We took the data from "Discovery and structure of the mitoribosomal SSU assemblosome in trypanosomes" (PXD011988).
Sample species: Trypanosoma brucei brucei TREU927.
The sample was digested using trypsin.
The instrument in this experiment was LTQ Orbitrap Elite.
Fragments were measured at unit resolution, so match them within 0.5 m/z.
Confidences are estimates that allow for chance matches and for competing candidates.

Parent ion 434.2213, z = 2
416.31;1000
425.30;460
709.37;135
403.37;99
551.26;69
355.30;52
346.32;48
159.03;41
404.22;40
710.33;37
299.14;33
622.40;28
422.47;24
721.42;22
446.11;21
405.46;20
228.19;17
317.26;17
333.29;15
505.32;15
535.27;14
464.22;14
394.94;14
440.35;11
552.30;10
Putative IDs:
- GTSAFAWK, 99%
Molecular formula: C41H58N10O11 | Intensity explained: 42% | Backbone bonds with an ion: 6 of 7 | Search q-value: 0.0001 | Organism: Trypanosoma brucei | Measured neutral mass: 866.428 Da | Residues whose order the peaks leave open: G1-T2
Assigned peaks:
299.14 → b_4-H2O
346.32 → y_6-H2O++
355.30 → y_6++
425.30 → precursor-H2O++
446.11 → b_5-H2O
464.22 → b_5
535.27 → b_6
551.26 → y_4
552.30 → y_4 isotope
622.40 → y_5
709.37 → y_6
710.33 → y_6 isotope
721.42 → b_7